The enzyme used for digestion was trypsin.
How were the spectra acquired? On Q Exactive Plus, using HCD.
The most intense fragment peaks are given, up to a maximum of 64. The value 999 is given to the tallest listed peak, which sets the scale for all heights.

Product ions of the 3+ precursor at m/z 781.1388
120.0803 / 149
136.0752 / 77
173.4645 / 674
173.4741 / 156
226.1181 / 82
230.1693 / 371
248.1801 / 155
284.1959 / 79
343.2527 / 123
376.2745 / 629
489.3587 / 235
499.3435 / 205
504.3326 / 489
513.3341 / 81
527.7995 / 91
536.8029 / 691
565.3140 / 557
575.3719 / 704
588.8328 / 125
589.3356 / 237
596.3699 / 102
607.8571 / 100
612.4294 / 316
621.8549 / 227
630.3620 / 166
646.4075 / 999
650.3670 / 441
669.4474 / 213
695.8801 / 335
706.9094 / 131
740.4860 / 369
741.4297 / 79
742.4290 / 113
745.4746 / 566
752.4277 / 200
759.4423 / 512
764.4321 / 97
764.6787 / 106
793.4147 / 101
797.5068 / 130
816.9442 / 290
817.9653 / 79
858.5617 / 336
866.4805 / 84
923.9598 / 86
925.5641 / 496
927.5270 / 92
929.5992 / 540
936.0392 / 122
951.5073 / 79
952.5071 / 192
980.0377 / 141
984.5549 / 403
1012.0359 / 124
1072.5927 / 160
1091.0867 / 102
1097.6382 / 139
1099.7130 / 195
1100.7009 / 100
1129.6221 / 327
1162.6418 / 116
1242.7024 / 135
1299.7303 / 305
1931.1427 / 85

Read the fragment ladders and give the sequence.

The precursor at m/z 781.1388 with charge 3+ has a neutral mass of 2340.395 Da.

y series from the C-terminal end, starting value H2O + H+ (19.018):
y1 376.2745: +357.2567 = K(+229.16)
y2 504.3326: +128.0581 = Q
y3 575.3719: +71.0393 = A
y4 646.4075: +71.0356 = A
y5 745.4746: +99.0671 = V
y6 858.5617: +113.0871 = L/I
y7 929.5992: +71.0375 = A
y9 1099.7130: +170.1138 = a gap (could be A + V, or G + L/I, in either order)
Between the last y ion and the whole peptide (MH+): 1241.69 = an open gap

Starting from a proton (1.007), the b series reads from the N-terminus:
b1 343.2527: +342.2454 = L/I with the terminal +229.16
b 499.3435: +156.0908 = a gap (could be R, or G + V, in either order)
b 612.4294: +113.0859 = L/I
b 669.4474: +57.0180 = G
b 740.4860: +71.0386 = A
b 797.5068: +57.0208 = G
b 925.5641: +128.0573 = Q
b 1072.5927: +147.0286 = M(+15.99)
b 1129.6221: +57.0294 = G
b 1242.7024: +113.0803 = L/I
b 1299.7303: +57.0279 = G

Joining the ladders at b 1299.7303 and y 929.5992: 113.08 = L/I

Putting the steps together: [+229.1629]-L<gap 156.0908>LGAGQM[+15.9949]GLGLALVAAQK[+229.1629]. This is not a full sequence. Each L may be isoleucine.

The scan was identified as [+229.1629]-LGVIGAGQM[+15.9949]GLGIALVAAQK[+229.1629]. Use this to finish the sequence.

The gap of 156.0908 is GV, calculated 156.090.
Peptide mass: 2340.397 Da (calculated).

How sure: 0.99
Fragment ions:
376.2745 y1
504.3326 y2
575.3719 y3
646.4075 y4
745.4746 y5
858.5617 y6
929.5992 y7
1099.7130 y9
343.2527 b1
499.3435 b3
612.4294 b4
669.4474 b5
740.4860 b6
797.5068 b7
925.5641 b8
1072.5927 b9
1129.6221 b10
1242.7024 b11
1299.7303 b12
513.3341 y8-NH3++
764.4321 y13-NH3++
284.1959 int(LGI)
230.1693 whole tag